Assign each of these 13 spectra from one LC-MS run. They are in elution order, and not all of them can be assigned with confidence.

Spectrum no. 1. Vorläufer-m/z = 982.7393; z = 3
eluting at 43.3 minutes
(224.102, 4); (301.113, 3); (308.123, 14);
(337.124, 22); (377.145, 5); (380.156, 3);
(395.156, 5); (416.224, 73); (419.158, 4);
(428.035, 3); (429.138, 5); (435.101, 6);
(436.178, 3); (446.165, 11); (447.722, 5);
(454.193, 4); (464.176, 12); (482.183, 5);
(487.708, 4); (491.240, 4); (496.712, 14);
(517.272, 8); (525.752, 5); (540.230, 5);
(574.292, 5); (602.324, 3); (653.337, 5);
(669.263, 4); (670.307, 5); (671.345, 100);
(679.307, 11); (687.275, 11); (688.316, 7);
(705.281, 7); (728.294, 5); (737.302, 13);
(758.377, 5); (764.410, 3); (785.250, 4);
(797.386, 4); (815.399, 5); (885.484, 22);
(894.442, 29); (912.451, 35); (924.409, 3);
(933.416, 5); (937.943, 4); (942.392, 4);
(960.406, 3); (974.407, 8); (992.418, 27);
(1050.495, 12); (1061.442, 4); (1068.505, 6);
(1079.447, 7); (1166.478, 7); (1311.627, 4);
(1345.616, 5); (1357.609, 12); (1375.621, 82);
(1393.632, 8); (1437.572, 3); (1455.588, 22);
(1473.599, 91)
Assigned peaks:
- 416.224: y4
- 517.272: y5
- 574.292: y6
- 671.345: y7
- 992.418: y10
- 496.712: y10(2+)
- 1079.447: y11
- 540.230: y11(2+)
- 1166.478: y12
- 1473.599: y15
- 737.302: y15(2+)
- 653.337: y7-H2O
- 797.386: y9-H3PO4
- 894.442: y10-H3PO4
- 974.407: y10-H2O
- 447.722: y10-H3PO4(2+)
- 487.708: y10-H2O(2+)
- 1061.442: y11-H2O
- 491.240: y11-H3PO4(2+)
- 1068.505: y12-H3PO4
- 1375.621: y15-H3PO4
- 1455.588: y15-H2O
- 688.316: y15-H3PO4(2+)
- 728.294: y15-H2O(2+)
- 308.123: internal-SGY
- 395.156: internal-SGYS
Sequences that fit:
1. T[Phospho]PPSSGEPPKSGDRSGYSSPGS[Phospho]PGTPGSR (uncertain)
2. T[Phospho]PPSSGEPPKSGDRSGYSS[Phospho]PGSPGTPGSR (outside chance)

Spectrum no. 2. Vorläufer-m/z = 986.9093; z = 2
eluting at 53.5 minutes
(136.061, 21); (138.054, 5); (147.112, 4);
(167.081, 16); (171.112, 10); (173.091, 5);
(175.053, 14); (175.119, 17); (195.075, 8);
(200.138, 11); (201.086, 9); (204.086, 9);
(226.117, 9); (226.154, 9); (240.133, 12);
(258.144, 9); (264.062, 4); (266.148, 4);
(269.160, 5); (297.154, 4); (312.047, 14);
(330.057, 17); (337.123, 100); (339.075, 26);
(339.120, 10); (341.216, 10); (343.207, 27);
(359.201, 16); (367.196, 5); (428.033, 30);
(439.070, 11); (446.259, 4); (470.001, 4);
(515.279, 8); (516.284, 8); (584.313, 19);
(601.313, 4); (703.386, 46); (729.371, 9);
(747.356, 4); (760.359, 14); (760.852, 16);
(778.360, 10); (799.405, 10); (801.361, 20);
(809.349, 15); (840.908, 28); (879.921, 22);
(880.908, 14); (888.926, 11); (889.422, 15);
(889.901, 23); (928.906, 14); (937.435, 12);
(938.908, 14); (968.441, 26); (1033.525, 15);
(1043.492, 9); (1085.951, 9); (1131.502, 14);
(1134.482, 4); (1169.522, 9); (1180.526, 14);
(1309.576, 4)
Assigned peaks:
- 175.119: y1
- 359.201: y3
- 584.313: y5
- 799.405: y8
- 258.144: b2
- 968.441: y10-NH3
- 1169.522: y12-H3PO4
- 809.349: y16-H3PO4(2+)
- 240.133: b2-H2O
Sequences that fit:
1. EKPLS[Phospho]AS[Phospho]DGEGGTPQPSR (probable)
Theoretical neutral mass: 1971.7976 Da | Cleavages seen: 5 of 17

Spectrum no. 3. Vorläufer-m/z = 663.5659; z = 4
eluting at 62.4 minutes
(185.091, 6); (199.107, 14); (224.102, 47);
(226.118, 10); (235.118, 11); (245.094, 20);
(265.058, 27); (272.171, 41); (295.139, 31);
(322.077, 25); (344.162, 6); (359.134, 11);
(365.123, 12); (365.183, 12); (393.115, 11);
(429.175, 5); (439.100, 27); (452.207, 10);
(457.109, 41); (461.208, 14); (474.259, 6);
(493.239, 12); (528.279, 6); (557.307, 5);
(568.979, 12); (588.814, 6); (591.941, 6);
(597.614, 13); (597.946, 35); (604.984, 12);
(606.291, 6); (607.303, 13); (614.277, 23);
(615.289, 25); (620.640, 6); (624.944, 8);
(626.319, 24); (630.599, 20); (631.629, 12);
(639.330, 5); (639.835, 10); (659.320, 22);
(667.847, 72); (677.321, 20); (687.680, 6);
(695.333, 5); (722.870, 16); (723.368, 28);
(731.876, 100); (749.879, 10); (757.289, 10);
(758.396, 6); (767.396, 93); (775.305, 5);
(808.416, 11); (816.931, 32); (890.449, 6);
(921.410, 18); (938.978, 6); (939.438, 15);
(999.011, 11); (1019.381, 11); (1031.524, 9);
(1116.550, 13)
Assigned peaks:
- 272.171: y2
- 557.307: y5
- 474.259: y8(2+)
- 588.814: y10(2+)
- 639.330: y11(2+)
- 667.847: y12(2+)
- 731.876: y13(2+)
- 767.396: y14(2+)
- 816.931: y15(2+)
- 890.449: y16(2+)
- 938.978: y17(2+)
- 626.319: y17(3+)
- 687.680: y19(3+)
- 265.058: b2
- 322.077: b3
- 393.115: b4
- 775.305: b8
- 1019.381: b10
- 1031.524: y9-NH3
- 722.870: y13-H2O(2+)
- 723.368: y13-NH3(2+)
- 758.396: y14-H2O(2+)
- 808.416: y15-NH3(2+)
- 224.102: b3-H3PO4
- 295.139: b4-H3PO4
- 493.239: b6-H3PO4
- 677.321: b8-H3PO4
- 757.289: b8-H2O
- 921.410: b10-H3PO4
- 365.123: a4
- 185.091: internal-PS
- 199.107: internal-PT
- 226.118: internal-PGA
- 235.118: internal-PH
- 245.094: internal-PM[Oxidation]
- 344.162: internal-PM[Oxidation]V
Sequences that fit:
1. S[Phospho]PGAPTPSPM[Oxidation]VAQGTQTPHRPSTPR (secure)
Theoretical neutral mass: 2650.2323 Da | Cleavages seen: 15 of 24

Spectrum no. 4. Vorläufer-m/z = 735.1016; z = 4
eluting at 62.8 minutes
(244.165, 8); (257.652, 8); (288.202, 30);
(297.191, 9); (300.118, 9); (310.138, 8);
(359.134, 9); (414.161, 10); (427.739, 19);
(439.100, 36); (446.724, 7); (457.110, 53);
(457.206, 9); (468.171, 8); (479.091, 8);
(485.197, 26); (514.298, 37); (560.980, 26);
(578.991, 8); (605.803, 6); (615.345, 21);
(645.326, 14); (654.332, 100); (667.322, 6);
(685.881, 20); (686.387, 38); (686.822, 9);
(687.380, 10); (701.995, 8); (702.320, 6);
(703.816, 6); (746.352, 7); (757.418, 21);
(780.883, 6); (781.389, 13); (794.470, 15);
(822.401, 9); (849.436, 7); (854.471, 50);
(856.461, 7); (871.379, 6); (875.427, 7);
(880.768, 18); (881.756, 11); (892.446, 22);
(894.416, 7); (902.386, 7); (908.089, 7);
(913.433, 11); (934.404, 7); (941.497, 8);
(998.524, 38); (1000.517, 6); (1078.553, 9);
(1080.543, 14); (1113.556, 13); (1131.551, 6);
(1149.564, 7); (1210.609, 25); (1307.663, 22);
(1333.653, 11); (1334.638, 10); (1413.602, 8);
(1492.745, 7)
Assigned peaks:
- 288.202: y2
- 514.298: y4
- 257.652: y4(2+)
- 615.345: y5
- 686.387: y6
- 757.418: y7
- 854.471: y8
- 427.739: y8(2+)
- 941.497: y9
- 998.524: y10
- 1113.556: y11
- 1210.609: y12
- 605.803: y12(2+)
- 1307.663: y13
- 654.332: y13(2+)
- 913.433: y27(3+)
- 645.326: y13-H2O(2+)
- 780.883: y16-H3PO4(2+)
- 1078.553: y22-H3PO4(2+)
- 297.191: internal-PAK
- 300.118: internal-PSD
- 310.138: internal-PPD
- 414.161: internal-PSDN
- 485.197: internal-PSDNA
Sequences that fit:
1. AQPSDNAPAKGNKS[Phospho]PSPPDGSPAATPEIR (favoured)
2. AQPSDNAPAKGNKSPS[Phospho]PPDGSPAATPEIR (outside chance)

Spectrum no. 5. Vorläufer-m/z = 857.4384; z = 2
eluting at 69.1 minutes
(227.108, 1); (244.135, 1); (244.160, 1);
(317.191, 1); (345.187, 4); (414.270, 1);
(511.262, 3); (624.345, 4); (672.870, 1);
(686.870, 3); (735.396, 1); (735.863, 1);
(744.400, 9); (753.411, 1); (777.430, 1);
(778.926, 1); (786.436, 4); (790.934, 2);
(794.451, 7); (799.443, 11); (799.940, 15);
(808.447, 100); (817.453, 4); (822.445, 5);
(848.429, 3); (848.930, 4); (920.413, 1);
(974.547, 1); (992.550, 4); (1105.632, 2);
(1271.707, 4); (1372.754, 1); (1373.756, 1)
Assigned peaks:
- 794.451: y7
- 992.550: y9
- 1105.632: y10
- 345.187: b3
- 920.413: b8
- 735.863: b13(2+)
- 777.430: y7-NH3
- 974.547: y9-H2O
- 1271.707: y12-H3PO4
- 511.262: b5-H3PO4
- 624.345: b6-H3PO4
- 822.445: b8-H3PO4
- 686.870: b13-H3PO4(2+)
- 735.396: b14-H3PO4(2+)
- 317.191: a3
- 808.447: prec-H3PO4(2+)
- 848.429: prec-H2O(2+)
- 848.930: prec-NH3(2+)
Sequences that fit:
1. SRTPS[Phospho]LPTPPAREPK (probable)
Theoretical neutral mass: 1712.8611 Da | Cleavages seen: 5 of 14

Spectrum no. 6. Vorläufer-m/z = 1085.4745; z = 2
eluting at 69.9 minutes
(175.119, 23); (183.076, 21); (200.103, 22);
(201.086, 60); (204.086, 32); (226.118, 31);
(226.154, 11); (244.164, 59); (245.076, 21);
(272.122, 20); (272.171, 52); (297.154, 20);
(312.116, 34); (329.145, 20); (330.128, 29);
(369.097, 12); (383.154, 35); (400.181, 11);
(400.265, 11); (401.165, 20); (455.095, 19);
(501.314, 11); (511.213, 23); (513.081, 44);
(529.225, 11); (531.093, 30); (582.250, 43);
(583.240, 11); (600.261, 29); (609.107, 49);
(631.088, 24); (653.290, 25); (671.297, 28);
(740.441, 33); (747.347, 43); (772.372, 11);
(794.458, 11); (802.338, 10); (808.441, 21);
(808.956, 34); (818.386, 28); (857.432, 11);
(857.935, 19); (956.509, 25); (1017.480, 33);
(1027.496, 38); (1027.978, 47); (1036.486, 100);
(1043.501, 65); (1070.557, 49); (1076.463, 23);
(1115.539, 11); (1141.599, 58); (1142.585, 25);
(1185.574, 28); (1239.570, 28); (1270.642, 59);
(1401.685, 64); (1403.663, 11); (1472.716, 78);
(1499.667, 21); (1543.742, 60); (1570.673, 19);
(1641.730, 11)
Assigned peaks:
- 244.164: y2
- 400.265: y3
- 501.314: y4
- 1239.570: y11
- 1641.730: y15
- 201.086: b2
- 330.128: b3
- 401.165: b4
- 529.225: b5
- 600.261: b6
- 671.297: b7
- 802.338: b8
- 226.154: y2-H2O
- 740.441: y7-H3PO4
- 956.509: y9-H3PO4
- 1070.557: y10-H3PO4
- 1141.599: y11-H3PO4
- 1270.642: y12-H3PO4
- 1401.685: y13-H3PO4
- 1472.716: y14-H3PO4
- 1543.742: y15-H3PO4
- 772.372: y15-H3PO4(2+)
- 183.076: b2-H2O
- 312.116: b3-H2O
- 383.154: b4-H2O
- 511.213: b5-H2O
- 582.250: b6-H2O
- 583.240: b6-NH3
- 653.290: b7-H2O
- 1036.486: prec-H3PO4(2+)
- 1076.463: prec-H2O(2+)
- 200.103: internal-AQ
- 272.122: internal-AEA
- 329.145: internal-EAQ
- 400.181: internal-AEAQ
Sequences that fit:
1. EAEAQAAMEANSEGS[Phospho]LTRPK (probable)
2. EAEAQAAMEANSEGSLT[Phospho]RPK (outside chance)
Theoretical neutral mass: 2168.9409 Da | Cleavages seen: 11 of 19

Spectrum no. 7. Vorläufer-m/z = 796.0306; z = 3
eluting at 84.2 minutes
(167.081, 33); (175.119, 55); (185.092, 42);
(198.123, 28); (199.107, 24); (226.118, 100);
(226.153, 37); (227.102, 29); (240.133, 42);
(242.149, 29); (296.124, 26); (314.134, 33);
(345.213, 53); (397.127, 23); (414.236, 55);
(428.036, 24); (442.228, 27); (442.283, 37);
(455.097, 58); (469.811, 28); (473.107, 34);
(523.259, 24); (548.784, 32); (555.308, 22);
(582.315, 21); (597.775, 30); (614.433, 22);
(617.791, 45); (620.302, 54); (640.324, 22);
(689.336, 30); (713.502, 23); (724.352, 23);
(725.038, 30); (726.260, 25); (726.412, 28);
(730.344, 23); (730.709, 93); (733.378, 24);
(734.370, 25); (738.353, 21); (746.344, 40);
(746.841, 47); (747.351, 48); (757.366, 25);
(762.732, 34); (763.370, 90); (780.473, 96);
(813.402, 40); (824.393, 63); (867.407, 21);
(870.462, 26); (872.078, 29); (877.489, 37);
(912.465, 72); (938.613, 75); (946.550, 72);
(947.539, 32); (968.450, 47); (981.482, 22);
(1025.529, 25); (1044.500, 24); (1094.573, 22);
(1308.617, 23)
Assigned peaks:
- 345.213: y3
- 824.393: y7
- 968.450: y9
- 597.775: y11(2+)
- 185.092: b2
- 314.134: b3
- 442.228: b4
- 555.308: b5
- 813.402: b7
- 912.465: b8
- 414.236: y4-H3PO4
- 726.412: y7-H3PO4
- 870.462: y9-H3PO4
- 548.784: y11-H3PO4(2+)
- 738.353: y14-H3PO4(2+)
- 867.407: y16-H3PO4(2+)
- 167.081: b2-H2O
- 296.124: b3-H2O
- 1094.573: b10-H3PO4
- 689.336: b13-H3PO4(2+)
- 763.370: prec-H3PO4(3+)
Sequences that fit:
1. SPEKIEEVLS[Phospho]PEGSPSKS[Phospho]PTK (probable)
Theoretical neutral mass: 2385.0754 Da | Cleavages seen: 10 of 20

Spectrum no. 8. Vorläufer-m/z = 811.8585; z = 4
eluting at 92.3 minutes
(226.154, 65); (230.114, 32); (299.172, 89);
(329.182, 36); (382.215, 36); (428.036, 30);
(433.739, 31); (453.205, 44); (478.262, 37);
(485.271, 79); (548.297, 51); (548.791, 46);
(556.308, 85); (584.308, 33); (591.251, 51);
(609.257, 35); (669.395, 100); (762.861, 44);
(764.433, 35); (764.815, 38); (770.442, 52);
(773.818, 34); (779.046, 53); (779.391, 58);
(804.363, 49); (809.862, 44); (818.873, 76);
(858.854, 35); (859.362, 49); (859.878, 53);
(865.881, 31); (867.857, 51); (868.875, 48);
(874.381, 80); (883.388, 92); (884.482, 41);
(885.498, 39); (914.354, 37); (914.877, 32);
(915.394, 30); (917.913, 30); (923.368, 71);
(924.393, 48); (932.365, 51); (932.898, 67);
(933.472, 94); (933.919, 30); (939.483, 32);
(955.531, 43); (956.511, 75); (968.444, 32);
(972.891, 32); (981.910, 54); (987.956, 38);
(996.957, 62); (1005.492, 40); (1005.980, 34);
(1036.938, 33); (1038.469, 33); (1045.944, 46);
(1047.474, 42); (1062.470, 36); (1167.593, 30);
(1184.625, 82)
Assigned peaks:
- 453.205: y3
- 859.362: y24(3+)
- 329.182: b3
- 485.271: b5
- 556.308: b6
- 669.395: b7
- 770.442: b8
- 884.482: b9
- 955.531: b10
- 478.262: b10(2+)
- 1184.625: b13
- 609.257: y5-H3PO4
- 932.365: y8-H2O
- 773.818: y14-H3PO4(2+)
- 867.857: y16-H3PO4(2+)
- 981.910: y18-H3PO4(2+)
- 1045.944: y20-H3PO4(2+)
- 433.739: b9-H2O(2+)
- 548.297: b12-H2O(2+)
- 548.791: b12-NH3(2+)
- 1167.593: b13-NH3
- 584.308: b13-NH3(2+)
- 230.114: internal-ATG
Sequences that fit:
1. KAEGVALTNATGAVESTS[Phospho]QAGDRGSVS[Phospho]SYDR (outside chance)
2. KAEGVALTNATGAVESTSQAGDRGS[Phospho]VS[Phospho]SYDR (outside chance)
3. KAEGVALTNATGAVESTS[Phospho]QAGDRGSVSS[Phospho]YDR (outside chance)
4. KAEGVALTNATGAVESTSQAGDRGS[Phospho]VSS[Phospho]YDR (outside chance)

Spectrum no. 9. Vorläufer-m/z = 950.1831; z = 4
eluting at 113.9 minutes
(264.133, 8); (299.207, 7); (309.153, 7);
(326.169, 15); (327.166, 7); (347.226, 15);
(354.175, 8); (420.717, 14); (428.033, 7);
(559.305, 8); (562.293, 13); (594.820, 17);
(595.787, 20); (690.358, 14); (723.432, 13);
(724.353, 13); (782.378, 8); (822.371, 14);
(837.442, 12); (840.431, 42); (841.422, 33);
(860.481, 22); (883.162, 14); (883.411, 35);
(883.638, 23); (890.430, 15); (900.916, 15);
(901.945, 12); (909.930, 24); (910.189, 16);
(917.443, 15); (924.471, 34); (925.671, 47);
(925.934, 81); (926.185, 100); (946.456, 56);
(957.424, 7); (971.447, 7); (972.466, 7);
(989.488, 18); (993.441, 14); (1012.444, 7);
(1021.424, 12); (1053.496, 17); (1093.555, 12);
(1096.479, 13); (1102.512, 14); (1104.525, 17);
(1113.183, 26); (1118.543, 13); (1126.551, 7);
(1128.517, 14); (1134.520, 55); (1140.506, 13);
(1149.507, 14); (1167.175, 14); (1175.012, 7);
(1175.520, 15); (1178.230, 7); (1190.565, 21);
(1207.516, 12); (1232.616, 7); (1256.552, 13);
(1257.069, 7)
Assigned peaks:
- 347.226: y3
- 724.353: y6
- 837.442: y7
- 924.471: y8
- 1053.496: y9
- 1190.565: y10
- 595.787: y10(2+)
- 1096.479: y28(3+)
- 1167.175: y30(3+)
- 299.207: b3
- 723.432: b7
- 559.305: b10(2+)
- 594.820: b11(2+)
- 1149.507: y20-H3PO4(2+)
- 1256.552: y22-H3PO4(2+)
- 925.671: prec-H3PO4(4+)
- 326.169: internal-PDL
- 562.293: internal-PDLVH
- 690.358: internal-PDLVHQ
Sequences that fit:
1. VAKPDLVHQEAVDKEESYES[Phospho]SGEHESLTM[Oxidation]ESLK (outside chance)
2. VAKPDLVHQEAVDKEES[Phospho]YESSGEHESLTM[Oxidation]ESLK (outside chance)
3. VAKPDLVHQEAVDKEESYESS[Phospho]GEHESLTM[Oxidation]ESLK (outside chance)
4. VAKPDLVHQEAVDKEESY[Phospho]ESSGEHESLTM[Oxidation]ESLK (outside chance)

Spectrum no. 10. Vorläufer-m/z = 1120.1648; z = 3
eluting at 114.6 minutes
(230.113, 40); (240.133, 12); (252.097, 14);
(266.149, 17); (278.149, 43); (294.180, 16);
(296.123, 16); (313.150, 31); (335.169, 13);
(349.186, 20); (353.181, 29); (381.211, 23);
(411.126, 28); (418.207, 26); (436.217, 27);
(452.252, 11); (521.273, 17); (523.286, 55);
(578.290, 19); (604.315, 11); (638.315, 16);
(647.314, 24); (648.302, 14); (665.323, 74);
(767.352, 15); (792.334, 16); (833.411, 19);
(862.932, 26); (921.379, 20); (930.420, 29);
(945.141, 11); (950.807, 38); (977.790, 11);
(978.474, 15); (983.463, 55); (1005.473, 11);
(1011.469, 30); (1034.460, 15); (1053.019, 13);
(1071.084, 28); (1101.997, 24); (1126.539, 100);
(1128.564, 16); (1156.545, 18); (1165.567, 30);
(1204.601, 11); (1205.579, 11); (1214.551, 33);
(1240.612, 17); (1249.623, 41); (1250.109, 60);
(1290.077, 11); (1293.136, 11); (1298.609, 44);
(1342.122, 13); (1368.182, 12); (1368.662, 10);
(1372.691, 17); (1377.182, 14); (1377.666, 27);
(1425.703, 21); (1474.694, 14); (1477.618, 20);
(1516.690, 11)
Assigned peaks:
- 294.180: y2
- 381.211: y3
- 452.252: y4
- 523.286: y5
- 638.315: y6
- 767.352: y7
- 930.420: y8
- 1126.539: y10
- 1477.618: y13
- 1101.997: y19(2+)
- 1214.551: y21(2+)
- 1298.609: y23(2+)
- 1342.122: y24(2+)
- 1474.694: y27(2+)
- 983.463: y27(3+)
- 230.113: b2
- 411.126: b3
- 1011.469: y9-H2O
- 1053.019: y19-H3PO4(2+)
- 1165.567: y21-H3PO4(2+)
- 1249.623: y23-H3PO4(2+)
- 1290.077: y23-NH3(2+)
- 1293.136: y24-H3PO4(2+)
- 1377.182: y26-H3PO4(2+)
- 1425.703: y27-H3PO4(2+)
- 313.150: b3-H3PO4
- 578.290: b6-H3PO4
- 665.323: b7-H3PO4
- 833.411: b9-H3PO4
- 266.149: internal-PPA
- 353.181: internal-PPAS
- 521.273: internal-PPASPA
Sequences that fit:
1. TQT[Phospho]PPASPAPQPTEERLPSS[Phospho]PVYEDAASFK (probable)
2. TQT[Phospho]PPASPAPQPTEERLPS[Phospho]SPVYEDAASFK (outside chance)
Theoretical neutral mass: 3357.4843 Da | Cleavages seen: 15 of 29

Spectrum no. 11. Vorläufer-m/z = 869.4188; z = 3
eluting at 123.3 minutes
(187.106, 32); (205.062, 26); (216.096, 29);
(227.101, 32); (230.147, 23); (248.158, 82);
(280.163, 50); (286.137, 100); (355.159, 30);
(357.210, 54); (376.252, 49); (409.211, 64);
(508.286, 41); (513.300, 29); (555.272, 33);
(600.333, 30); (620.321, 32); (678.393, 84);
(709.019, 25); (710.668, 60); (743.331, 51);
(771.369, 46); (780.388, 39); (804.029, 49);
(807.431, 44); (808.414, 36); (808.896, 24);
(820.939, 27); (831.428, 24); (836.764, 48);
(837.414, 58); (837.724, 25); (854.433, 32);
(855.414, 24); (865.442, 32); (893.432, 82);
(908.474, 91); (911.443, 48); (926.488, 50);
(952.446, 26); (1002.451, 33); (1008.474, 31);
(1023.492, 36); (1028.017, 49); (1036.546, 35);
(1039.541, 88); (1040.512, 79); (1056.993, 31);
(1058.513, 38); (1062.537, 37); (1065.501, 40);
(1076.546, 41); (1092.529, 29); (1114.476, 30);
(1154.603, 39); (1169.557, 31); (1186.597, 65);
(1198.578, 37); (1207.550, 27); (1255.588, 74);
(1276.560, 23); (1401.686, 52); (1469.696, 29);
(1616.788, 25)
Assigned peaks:
- 248.158: y2
- 620.321: y5
- 854.433: y7
- 911.443: y8
- 1058.513: y9
- 513.300: b5
- 600.333: b6
- 926.488: b9
- 1154.603: b11
- 230.147: y2-H2O
- 893.432: y8-H2O
- 1040.512: y9-H2O
- 1169.557: y10-NH3
- 1255.588: y11-H3PO4
- 1469.696: y13-H3PO4
- 908.474: b9-H2O
- 836.764: prec-H3PO4(3+)
- 286.137: internal-LGD
- 555.272: internal-PTQID
Sequences that fit:
1. KLGDVSPTQIDVS[Phospho]QFGSFKEDTK (probable)
Theoretical neutral mass: 2605.2313 Da | Cleavages seen: 9 of 22

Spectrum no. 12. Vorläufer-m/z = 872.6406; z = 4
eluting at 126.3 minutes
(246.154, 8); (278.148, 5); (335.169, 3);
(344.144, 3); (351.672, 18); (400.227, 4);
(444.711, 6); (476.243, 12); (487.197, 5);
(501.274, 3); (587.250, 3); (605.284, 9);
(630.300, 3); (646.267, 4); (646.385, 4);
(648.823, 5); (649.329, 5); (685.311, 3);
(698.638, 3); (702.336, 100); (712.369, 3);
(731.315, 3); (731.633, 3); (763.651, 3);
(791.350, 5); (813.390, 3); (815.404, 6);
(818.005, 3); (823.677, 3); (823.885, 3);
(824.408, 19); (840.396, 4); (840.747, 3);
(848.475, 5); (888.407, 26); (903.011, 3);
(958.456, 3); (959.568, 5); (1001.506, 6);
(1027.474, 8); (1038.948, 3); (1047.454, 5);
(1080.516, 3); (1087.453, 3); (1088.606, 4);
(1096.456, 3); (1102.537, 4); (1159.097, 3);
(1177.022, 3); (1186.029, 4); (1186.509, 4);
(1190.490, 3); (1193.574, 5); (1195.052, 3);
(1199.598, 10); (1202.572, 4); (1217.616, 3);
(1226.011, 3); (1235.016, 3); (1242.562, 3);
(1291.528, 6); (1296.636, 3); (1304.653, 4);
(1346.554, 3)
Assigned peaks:
- 246.154: y2
- 476.243: y4
- 605.284: y5
- 702.336: y6
- 351.672: y6(2+)
- 888.407: y7
- 444.711: y7(2+)
- 1001.506: y8
- 1102.537: y9
- 1199.598: y10
- 1296.636: y11
- 648.823: y11(2+)
- 958.456: b8
- 1096.456: b19(2+)
- 731.315: b19(3+)
- 763.651: b20(3+)
- 685.311: y6-NH3
- 1027.474: b9-H3PO4
- 1291.528: b11-H3PO4
- 646.267: b11-H3PO4(2+)
- 1047.454: b19-H3PO4(2+)
- 1087.453: b19-H2O(2+)
- 1195.052: b22-H3PO4(2+)
- 1235.016: b22-H2O(2+)
- 501.274: internal-RSEK
- 649.329: y11(2+) iso1
Sequences that fit:
1. ERSEKEAQS[Phospho]PS[Phospho]PPHPVSMGPPTLWPETEAR (favoured)
2. ERSEKEAQS[Phospho]PSPPHPVS[Phospho]MGPPTLWPETEAR (outside chance)

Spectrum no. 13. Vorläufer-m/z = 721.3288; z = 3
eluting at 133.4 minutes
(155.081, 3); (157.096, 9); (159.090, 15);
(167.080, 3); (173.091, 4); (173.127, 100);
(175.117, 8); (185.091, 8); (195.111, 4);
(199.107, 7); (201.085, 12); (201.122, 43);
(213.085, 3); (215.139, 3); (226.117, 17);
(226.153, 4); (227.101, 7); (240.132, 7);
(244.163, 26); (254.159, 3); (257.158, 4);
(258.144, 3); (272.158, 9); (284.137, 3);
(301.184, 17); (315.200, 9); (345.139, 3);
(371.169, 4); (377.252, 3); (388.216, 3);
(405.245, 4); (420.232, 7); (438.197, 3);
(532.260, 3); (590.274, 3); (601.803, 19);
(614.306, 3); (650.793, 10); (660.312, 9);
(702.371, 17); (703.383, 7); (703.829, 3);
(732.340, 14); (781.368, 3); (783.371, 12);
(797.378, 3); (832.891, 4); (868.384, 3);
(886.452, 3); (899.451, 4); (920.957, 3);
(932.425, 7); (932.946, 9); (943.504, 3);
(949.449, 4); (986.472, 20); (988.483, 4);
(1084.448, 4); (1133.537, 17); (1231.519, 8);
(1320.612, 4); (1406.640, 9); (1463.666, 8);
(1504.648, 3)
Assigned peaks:
- 244.163: y2
- 315.200: y3
- 868.384: y7
- 1084.448: y9
- 1231.519: y10
- 201.122: b2
- 272.158: b3
- 226.153: y2-H2O
- 986.472: y9-H3PO4
- 1133.537: y10-H3PO4
- 660.312: y11-H3PO4(2+)
- 1406.640: y12-H3PO4
- 703.829: y12-H3PO4(2+)
- 932.425: y17-H3PO4(2+)
- 173.127: a2
- 173.091: internal-AE-CO
- 201.085: internal-AE
- 240.132: internal-EK-H2O
- 258.144: internal-EK
- 345.139: internal-AESG
- 159.090: imm(W)
Sequences that fit:
1. SLAESGLSWFSES[Phospho]EEKAPK (probable)
2. SLAESGLSWFS[Phospho]ESEEKAPK (outside chance)
Theoretical neutral mass: 2160.9616 Da | Cleavages seen: 7 of 18

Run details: Organisms in this study: Macaca mulatta and Rattus norvegicus. Sample details: material: dorsolateral prefrontal cortex; time: 25.3 years of age; age group: aged; extract: heat-stable fraction, TiO2 phosphopeptide enrichment. The enzyme used for digestion was trypsin. Instrument = Q Exactive.